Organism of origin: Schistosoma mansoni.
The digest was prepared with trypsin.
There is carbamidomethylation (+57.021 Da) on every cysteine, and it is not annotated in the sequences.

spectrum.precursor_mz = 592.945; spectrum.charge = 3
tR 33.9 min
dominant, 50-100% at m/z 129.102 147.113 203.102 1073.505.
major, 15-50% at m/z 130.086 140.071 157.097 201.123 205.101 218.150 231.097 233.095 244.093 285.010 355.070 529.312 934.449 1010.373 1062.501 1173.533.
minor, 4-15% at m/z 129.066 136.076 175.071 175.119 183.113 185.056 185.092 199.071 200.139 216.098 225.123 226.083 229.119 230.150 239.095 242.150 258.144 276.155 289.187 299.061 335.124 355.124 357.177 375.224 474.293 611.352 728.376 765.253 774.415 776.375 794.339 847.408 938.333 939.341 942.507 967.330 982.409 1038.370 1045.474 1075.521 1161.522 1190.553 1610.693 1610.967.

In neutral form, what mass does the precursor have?
Taking the proton mass 1.00728 off the m/z and then multiplying by 3 gives 1775.813 Da.

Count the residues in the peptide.
Residue count: 14.

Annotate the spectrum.
y1 +K at 147.113; y2 +E at 276.155; y3 +V at 375.224; y4 +V at 474.293; y5 +H at 611.352; y6 +Y at 774.415; y7 +C at 934.449; y8 +Q at 1062.501; y9 +Q at 1190.553; b2 +TE at 231.097; y1-H2O at 129.102; y1-NH3 at 130.086; y2-H2O at 258.144; y8-NH3 at 1045.474; y9-NH3 at 1173.533; a2 at 203.102; internal-NEL at 357.177; imm Y at 136.076

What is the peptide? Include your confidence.
TENELQQCYHVVEK (99%)
Apparently also in the isolation window: TMLGATKPEASCPGSIR (3+, m/z 592.63): y1 at 175.119; b2 at 233.095; y5 at 529.312; y7 at 776.375; y8 at 847.408; y10 at 1073.505